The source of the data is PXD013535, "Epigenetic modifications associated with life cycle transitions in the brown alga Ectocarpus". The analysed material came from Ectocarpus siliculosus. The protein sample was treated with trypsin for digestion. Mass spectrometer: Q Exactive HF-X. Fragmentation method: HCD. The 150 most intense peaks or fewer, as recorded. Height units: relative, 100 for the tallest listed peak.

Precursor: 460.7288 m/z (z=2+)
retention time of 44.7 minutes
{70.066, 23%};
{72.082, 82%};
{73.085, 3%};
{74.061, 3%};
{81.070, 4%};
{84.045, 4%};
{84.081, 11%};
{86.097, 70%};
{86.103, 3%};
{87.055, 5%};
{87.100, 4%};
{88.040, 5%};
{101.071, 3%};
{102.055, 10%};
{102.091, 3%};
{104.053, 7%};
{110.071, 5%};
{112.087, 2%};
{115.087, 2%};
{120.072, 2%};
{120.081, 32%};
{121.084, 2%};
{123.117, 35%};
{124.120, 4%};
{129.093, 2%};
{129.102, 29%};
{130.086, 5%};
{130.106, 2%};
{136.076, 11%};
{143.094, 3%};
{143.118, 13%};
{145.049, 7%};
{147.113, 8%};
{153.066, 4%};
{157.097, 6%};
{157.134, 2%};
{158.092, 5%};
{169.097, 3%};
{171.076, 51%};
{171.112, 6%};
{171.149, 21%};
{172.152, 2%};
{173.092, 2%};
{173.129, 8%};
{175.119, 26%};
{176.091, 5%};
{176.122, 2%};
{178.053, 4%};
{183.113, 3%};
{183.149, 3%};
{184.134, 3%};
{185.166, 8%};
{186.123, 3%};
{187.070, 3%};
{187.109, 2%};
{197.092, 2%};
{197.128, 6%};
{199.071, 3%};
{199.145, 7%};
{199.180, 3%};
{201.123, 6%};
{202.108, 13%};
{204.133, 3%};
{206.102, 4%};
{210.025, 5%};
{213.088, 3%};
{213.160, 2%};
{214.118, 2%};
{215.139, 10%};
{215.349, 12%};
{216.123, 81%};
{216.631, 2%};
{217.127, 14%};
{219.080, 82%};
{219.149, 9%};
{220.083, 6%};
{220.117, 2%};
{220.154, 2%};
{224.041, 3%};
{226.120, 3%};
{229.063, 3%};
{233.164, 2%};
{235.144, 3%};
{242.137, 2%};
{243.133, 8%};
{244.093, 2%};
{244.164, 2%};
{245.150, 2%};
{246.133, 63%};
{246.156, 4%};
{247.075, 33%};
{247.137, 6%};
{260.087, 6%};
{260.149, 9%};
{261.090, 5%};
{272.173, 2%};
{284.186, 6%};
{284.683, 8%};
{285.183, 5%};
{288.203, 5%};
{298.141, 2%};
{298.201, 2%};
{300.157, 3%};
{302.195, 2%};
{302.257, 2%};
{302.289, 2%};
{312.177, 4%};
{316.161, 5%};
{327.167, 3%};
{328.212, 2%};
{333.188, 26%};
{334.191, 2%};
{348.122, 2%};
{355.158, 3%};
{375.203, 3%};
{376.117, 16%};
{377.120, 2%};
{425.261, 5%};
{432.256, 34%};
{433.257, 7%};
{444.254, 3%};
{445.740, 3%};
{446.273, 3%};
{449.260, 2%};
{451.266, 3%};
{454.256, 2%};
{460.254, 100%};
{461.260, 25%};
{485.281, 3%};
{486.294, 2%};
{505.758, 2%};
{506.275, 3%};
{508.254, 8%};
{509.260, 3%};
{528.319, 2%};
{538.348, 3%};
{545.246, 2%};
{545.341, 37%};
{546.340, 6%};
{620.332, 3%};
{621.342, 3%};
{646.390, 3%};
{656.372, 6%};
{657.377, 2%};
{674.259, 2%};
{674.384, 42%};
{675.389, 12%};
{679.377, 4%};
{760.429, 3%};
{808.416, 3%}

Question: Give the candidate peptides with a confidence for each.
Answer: DMELVSAR
Confidence in the match: 99%

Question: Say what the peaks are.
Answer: a2 = 219.080, imm V = 72.082, imm L/I = 86.097, y6 = 674.384, y5 = 545.341, y4 = 432.256, b2 = 247.075, y3 = 333.188, y1 = 175.119, b3 = 376.117, y6 M+1 = 675.389, imm E = 102.055, internal-EL-CO = 215.139, internal-LV-CO = 185.166, internal-EL = 243.133, imm M = 104.053, y4 M+1 = 433.257, y5 M+1 = 546.340, y6-H2O = 656.372, a2 M+1 = 220.083, y3-NH3 = 316.161, internal-ME = 261.090, a1 = 88.040, y1-NH3 = 158.092, imm E-H2O = 84.045, y2 = 246.156, imm L/I M+1 = 87.100, imm V M+1 = 73.085, internal-VS-H2O = 169.097, b2-H2O = 229.063, y4^2+ = 216.631, y3 M+1 = 334.191, internal-LV = 213.160, a3 = 348.122, b3 M+1 = 377.120, y6-H2O M+1 = 657.377, internal-VS = 187.109, y5-NH3 = 528.319, imm R-NH3 = 112.087, y1 M+1 = 176.122